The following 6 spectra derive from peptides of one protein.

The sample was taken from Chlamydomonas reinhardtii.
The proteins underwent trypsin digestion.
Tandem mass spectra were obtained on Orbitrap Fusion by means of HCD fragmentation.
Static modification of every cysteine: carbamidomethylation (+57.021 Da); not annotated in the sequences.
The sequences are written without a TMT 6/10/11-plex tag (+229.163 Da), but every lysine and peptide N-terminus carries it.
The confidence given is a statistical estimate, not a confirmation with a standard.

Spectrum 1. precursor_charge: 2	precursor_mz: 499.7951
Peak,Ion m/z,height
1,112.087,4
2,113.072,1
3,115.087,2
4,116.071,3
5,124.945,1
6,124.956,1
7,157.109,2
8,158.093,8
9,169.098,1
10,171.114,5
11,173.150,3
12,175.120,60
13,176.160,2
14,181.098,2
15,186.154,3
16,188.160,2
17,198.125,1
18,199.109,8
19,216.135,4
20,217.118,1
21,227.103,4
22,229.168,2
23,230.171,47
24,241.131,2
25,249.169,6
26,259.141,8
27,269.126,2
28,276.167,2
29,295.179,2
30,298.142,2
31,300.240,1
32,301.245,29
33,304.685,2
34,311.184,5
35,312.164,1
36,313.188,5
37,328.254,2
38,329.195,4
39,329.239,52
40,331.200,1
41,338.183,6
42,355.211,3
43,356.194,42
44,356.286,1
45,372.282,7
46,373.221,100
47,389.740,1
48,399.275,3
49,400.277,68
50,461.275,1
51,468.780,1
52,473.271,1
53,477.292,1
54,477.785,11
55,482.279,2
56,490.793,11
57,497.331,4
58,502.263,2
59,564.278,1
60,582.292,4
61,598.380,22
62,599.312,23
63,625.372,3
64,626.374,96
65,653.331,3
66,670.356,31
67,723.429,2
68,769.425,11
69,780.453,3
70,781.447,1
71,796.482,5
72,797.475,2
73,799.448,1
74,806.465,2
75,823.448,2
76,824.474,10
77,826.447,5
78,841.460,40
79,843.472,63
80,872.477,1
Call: VAPEPTR - near certain
Labelled peaks: y3 at 373.221; b4 at 626.374; b2 at 400.277; y1 at 175.120; b1 at 329.239; cleaved tag at 230.171; y3-NH3 at 356.194; y6 at 670.356; a1 at 301.245; y5 at 599.312; a4 at 598.380; parent-H2O^2 at 490.793; b6 at 824.474; internal PT at 199.109; y1-NH3 at 158.093; y2-NH3 at 259.141; a2 at 372.282; a6 at 796.482; internal PT-CO at 171.114; y5-NH3 at 582.292; b3 at 497.331; internal PE at 227.103; imm. R-NH3 at 112.087; y3-H2O at 355.211; y6-NH3 at 653.331; internal APE at 298.142; b6-H2O at 806.465; internal PT-H2O at 181.098; y2 at 276.167; b5 at 723.429; y1-H2O at 157.109; y4 at 502.263; internal AP at 169.098

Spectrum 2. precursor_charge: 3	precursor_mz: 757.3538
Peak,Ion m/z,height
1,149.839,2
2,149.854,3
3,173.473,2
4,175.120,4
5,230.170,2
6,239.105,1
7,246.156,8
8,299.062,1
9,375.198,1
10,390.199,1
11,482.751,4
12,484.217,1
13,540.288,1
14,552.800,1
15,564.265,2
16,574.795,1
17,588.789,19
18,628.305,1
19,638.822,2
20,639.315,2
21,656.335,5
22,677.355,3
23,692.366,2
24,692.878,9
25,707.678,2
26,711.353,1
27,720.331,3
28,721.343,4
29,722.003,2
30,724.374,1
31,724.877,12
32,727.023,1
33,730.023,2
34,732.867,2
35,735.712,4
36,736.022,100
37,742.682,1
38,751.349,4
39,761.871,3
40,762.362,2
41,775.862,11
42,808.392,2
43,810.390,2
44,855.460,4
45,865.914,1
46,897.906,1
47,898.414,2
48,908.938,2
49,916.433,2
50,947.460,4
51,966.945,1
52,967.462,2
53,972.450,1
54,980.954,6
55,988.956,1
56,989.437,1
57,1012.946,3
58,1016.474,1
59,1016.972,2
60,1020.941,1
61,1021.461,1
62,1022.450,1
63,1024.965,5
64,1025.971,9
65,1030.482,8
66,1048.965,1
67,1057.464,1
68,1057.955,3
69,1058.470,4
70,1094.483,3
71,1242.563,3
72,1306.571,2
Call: CSSLMRPDGSTEPM(ox)TEAR - near certain
Labelled peaks: parent-CH4SO^3 at 736.022; b8^2 at 588.789; b12^2 at 775.862; y10-CH4SO at 1030.482; y2 at 246.156; y6-CH4SO at 656.335; b6^2 at 482.751; parent-H2O^3 at 751.349; y1 at 175.120; b6-NH3 at 947.460; y12-CH4SO at 1242.563; y10 at 1094.483; b4 at 677.355; y6 at 720.331; b16^2 at 1012.946; cleaved tag at 230.170; b5 at 808.392; b3 at 564.265; y12 at 1306.571; b14^2+i at 898.414; y3 at 375.198; b14^2 at 897.906; b11^2 at 711.353; b1 at 390.199

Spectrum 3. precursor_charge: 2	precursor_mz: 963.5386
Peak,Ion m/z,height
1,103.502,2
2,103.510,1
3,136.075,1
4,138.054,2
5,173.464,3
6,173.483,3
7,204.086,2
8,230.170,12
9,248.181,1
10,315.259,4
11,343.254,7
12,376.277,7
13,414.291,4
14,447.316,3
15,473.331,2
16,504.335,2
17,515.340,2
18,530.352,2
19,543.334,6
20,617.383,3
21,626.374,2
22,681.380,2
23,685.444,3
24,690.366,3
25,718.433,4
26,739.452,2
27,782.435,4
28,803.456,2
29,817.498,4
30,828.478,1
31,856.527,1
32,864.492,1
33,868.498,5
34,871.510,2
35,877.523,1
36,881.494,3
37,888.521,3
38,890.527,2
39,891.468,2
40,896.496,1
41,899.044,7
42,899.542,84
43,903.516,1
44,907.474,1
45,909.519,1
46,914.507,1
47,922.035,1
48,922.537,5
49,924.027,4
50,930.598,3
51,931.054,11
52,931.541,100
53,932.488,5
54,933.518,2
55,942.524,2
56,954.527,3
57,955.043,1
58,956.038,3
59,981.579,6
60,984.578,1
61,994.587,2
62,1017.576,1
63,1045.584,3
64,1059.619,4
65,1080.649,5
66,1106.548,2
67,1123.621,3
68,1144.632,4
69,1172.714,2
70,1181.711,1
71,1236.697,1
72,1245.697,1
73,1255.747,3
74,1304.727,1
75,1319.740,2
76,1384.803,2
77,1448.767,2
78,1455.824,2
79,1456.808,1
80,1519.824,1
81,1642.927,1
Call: LAEM(ox)IELVTSM(ox)AK - near certain
Labelled peaks: parent-CH4SO^2 at 931.541; cleaved tag at 230.170; y1 at 376.277; b1 at 343.254; b3 at 543.334; b7-CH4SO at 981.579; b6-CH4SO at 868.498; b6 at 932.488; b8-CH4SO at 1080.649; y5-CH4SO at 718.433; y6-CH4SO at 817.498; b8 at 1144.632; y8-CH4SO at 1059.619; y5 at 782.435; b2 at 414.291; a1 at 315.259; b4 at 690.366; y2 at 447.316; y6 at 881.494; parent-H2O^2 at 954.527; y4-CH4SO at 617.383; b7 at 1045.584; y8 at 1123.621; b4-CH4SO at 626.374; b5 at 803.456; b5-CH4SO at 739.452; y9-CH4SO at 1172.714; y4 at 681.380; y7 at 994.587; y10-CH4SO at 1319.740; a3 at 515.340; y3-CH4SO at 530.352; y12-CH4SO at 1519.824; y9 at 1236.697; b9 at 1245.697; parent-NH3^2 at 955.043

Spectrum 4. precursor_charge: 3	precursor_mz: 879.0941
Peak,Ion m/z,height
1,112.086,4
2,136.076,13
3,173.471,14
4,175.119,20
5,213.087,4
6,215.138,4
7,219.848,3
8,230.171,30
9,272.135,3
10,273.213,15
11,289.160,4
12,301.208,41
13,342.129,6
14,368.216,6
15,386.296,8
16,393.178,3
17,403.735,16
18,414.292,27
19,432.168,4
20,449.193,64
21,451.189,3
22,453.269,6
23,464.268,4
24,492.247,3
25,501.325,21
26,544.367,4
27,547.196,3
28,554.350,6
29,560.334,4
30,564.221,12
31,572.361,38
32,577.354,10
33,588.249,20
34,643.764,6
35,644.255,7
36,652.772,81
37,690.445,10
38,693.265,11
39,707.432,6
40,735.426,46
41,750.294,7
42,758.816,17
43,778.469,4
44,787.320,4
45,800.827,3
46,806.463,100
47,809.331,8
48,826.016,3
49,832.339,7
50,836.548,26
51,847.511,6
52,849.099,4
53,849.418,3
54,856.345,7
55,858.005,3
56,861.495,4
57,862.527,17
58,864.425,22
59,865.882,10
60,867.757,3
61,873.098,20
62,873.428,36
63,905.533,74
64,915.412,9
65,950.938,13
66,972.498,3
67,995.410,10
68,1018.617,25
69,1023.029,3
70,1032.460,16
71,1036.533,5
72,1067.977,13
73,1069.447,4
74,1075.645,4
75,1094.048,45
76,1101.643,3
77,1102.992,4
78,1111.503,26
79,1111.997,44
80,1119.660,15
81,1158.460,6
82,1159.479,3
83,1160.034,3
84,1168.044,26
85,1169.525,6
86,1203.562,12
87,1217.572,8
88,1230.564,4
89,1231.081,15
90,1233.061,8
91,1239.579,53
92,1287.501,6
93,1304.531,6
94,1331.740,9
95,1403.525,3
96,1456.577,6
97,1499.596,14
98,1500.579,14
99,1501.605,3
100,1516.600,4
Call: AISAYAVLTPDEYYREDCNR - near certain
Labelled peaks: b6 at 806.463; y9^2 at 652.772; b7 at 905.533; y3 at 449.193; b5 at 735.426; b17^2 at 1094.048; y18^2+i at 1111.997; b1 at 301.208; b4 at 572.361; parent-NH3^3 at 873.428; cleaved tag at 230.171; b2 at 414.292; y18^2 at 1111.503; y19^2 at 1168.044; b8 at 1018.617; b3 at 501.325; y1 at 175.119; parent-H2O^3 at 873.098; y8^2 at 588.249; y11^2 at 758.816; y16^2 at 1032.460; b9 at 1119.660; b19^2 at 1231.081; a1 at 273.213; y11-NH3 at 1499.596; imm. Y at 136.076; y15^2 at 950.938; y17^2 at 1067.977; y4 at 564.221; y5 at 693.265; y13^2 at 865.882; y7-NH3 at 995.410; b11 at 1331.740; y14^2 at 915.412; a2 at 386.296; y12^2 at 809.331; y9-NH3^2 at 644.255; y11-NH3^2 at 750.294; y6-NH3 at 832.339; y8-NH3 at 1158.460; y9-NH3 at 1287.501; b4-H2O at 554.350; y9 at 1304.531; y9-H2O^2 at 643.764; a5 at 707.432; internal PDE at 342.129; b16^2 at 1036.533; y18-NH3^2 at 1102.992; a4 at 544.367; a6 at 778.469; y3-NH3 at 432.168; internal LT at 215.138; y2 at 289.160; y11 at 1516.600; internal PD at 213.087; imm. R-NH3 at 112.086; y2-NH3 at 272.135; internal SAYA at 393.178; y12-NH3^2 at 800.827; y4-NH3 at 547.196; b9-H2O at 1101.643

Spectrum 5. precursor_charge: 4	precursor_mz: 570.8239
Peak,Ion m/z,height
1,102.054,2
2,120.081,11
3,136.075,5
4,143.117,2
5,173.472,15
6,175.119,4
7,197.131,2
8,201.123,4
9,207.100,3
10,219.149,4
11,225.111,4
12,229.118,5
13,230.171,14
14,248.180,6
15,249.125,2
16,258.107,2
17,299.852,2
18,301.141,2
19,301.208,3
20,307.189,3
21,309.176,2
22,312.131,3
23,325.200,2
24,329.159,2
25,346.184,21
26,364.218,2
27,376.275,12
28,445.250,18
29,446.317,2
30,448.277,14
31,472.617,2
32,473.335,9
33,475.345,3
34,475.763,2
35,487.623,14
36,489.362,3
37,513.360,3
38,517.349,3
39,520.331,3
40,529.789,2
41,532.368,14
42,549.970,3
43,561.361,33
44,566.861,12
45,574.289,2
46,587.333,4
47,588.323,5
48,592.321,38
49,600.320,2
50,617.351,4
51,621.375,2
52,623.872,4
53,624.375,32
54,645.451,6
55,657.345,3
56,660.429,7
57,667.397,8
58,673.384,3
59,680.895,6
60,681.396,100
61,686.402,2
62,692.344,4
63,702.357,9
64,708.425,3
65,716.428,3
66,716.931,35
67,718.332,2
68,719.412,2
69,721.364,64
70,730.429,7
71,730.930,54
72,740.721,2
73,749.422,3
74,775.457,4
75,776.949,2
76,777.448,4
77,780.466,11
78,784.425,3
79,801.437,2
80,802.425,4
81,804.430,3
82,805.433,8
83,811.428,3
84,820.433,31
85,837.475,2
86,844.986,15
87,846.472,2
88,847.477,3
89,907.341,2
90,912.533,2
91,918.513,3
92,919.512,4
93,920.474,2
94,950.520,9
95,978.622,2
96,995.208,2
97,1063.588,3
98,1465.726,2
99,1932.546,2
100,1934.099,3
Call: AFLVDKDNVVEFVGNR - near certain
Labelled peaks: b8^2 at 681.396; y6 at 721.364; b9^2 at 730.930; y5 at 592.321; b3 at 561.361; b7^2 at 624.375; y7 at 820.433; y3 at 346.184; y4 at 445.250; b11^2 at 844.986; cleaved tag at 230.171; b2 at 448.277; b6^2 at 566.861; imm. F at 120.081; b10^2 at 780.466; b4 at 660.429; internal DKD at 588.323; internal VE at 229.118; internal VE-CO at 201.123; y1 at 175.119; y7-H2O at 802.425; internal KDN at 587.333; b5 at 775.457; b12^2 at 918.513; b1 at 301.208; imm. E at 102.054; internal KDNV at 686.402; y3-NH3 at 329.159
Probable co-eluting peptide: TANTIYGIIGVK, 3+, precursor 570.02. Ions: y1 at 376.275; y2 at 475.345; y3 at 532.368; b4 at 617.351; y4 at 645.451; b5 at 730.429; b7 at 950.520; y7 at 978.622

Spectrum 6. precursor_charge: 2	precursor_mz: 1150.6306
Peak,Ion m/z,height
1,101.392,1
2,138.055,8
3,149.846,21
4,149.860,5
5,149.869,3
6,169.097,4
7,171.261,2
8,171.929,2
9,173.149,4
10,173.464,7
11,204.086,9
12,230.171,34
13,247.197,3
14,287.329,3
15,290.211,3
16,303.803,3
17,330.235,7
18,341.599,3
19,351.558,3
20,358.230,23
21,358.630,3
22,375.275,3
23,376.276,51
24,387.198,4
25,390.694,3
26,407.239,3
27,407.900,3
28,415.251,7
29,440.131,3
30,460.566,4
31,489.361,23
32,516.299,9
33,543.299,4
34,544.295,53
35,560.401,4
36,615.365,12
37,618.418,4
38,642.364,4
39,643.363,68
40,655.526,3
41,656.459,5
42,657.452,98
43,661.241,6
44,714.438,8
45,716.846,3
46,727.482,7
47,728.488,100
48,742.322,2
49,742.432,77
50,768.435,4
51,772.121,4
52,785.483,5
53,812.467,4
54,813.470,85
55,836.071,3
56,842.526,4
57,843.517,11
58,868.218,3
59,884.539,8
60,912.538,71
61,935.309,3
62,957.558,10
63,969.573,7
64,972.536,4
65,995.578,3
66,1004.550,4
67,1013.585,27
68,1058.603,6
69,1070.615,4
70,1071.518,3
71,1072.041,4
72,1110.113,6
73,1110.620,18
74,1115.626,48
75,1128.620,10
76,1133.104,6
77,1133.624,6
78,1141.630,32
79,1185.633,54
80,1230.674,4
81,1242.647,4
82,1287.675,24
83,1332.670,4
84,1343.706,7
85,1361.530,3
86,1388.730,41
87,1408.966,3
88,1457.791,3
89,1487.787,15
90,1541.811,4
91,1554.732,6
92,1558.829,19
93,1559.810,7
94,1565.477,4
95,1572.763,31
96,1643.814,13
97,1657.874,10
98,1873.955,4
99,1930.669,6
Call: QGEVVAVTGDGTNDAPALK - near certain
Labelled peaks: y5 at 728.488; y4 at 657.452; b6 at 813.470; b5 at 742.432; b7 at 912.538; b4 at 643.363; b10 at 1185.633; b3 at 544.295; y1 at 376.276; y9 at 1115.626; y12 at 1388.730; cleaved tag at 230.171; parent-H2O^2 at 1141.630; b14 at 1572.763; b8 at 1013.585; y11 at 1287.675; y2 at 489.361; b1 at 358.230; y14 at 1558.829; y13 at 1487.787; b15 at 1643.814; a4 at 615.365; y6 at 843.517; y7 at 957.558; a3 at 516.299; a5 at 714.438; a7 at 884.539; b12 at 1343.706; b2 at 415.251; a1 at 330.235; y8 at 1058.603; b11 at 1242.647; y3 at 560.401; b9 at 1070.615; y14-NH3 at 1541.811; internal AP at 169.097; b8-H2O at 995.578

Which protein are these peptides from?
Calcium-transporting ATPase (CHLRE_02g145100v5, A0A2K3E3U6).

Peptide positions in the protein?
AFLVDKDNVVEFVGNR (428-443), CSSLMRPDGSTEPMTEAR (510-527), LAEMIELVTSMAK (528-540), QGEVVAVTGDGTNDAPALK (674-692), AISAYAVLTPDEYYREDCNR (839-858), VAPEPTR (1158-1164).

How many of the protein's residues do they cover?
Covered: 93 of 1184 residues = 8%.